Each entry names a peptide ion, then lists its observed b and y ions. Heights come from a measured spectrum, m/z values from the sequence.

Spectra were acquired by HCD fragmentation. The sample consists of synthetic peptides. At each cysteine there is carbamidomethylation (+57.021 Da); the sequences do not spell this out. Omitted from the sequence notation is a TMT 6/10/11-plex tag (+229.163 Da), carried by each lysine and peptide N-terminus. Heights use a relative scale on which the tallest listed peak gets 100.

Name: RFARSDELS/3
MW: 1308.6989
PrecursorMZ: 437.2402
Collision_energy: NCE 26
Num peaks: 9
106.050 39 y1
193.639 8 b1²⁺
219.134 6 y2
380.743 4 b4²⁺
481.772 61 b6²⁺
546.293 100 b7²⁺
602.835 47 b8²⁺
777.374 4 y7
924.442 4 y8

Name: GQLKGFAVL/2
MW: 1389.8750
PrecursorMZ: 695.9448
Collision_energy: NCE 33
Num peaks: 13
231.170 2 y2
287.192 3 b1
415.250 6 b2
443.300 14 b4²⁺
471.810 6 b5²⁺
528.334 3 b3
545.345 35 b6²⁺
580.863 89 b7²⁺
630.397 100 b8²⁺
863.555 4 y6
885.592 1 b4
976.639 2 y7
1160.719 1 b7

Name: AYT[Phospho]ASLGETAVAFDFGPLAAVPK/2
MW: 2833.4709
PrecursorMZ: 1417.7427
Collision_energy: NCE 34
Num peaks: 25
301.207 5 b1
376.276 6 y1
464.271 6 b2
473.328 100 y2
572.397 13 y3
643.434 9 y4
714.471 6 y5
716.322 2 b4
803.354 1 b5
916.438 2 b6
924.608 5 y7
973.459 2 b7
981.629 5 y8
1102.502 4 b8
1128.698 9 y9
1243.725 4 y10
1274.587 2 b10
1373.655 6 b11
1390.793 3 y11
1444.692 4 b12
1461.830 5 y12
1560.899 2 y13
1706.788 2 b14
1732.984 2 y15
1919.048 1 y17

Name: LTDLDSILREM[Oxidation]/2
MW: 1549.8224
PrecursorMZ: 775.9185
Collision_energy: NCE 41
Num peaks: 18
166.053 6 y1
295.096 2 y2
343.254 59 b1
444.302 18 b2
451.197 2 y3
559.329 100 b3
564.281 1 y4
628.874 34 b9²⁺
672.413 20 b4
677.365 1 y5
693.396 8 b10²⁺
764.397 11 y6
787.440 87 b5
874.472 59 b6
879.424 1 y7
987.556 21 b7
992.508 3 y8
1100.640 12 b8

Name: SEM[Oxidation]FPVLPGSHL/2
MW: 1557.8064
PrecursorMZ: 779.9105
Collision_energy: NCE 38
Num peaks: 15
269.161 67 y2
317.202 8 b1
356.193 16 y3
413.214 10 y4
446.245 26 b2
510.267 100 y5
593.280 25 b3
623.351 17 y6
740.349 44 b4
819.472 4 y8
837.401 6 b5
936.470 33 b6
1049.554 24 b7
1203.628 1 b9
1290.660 3 b10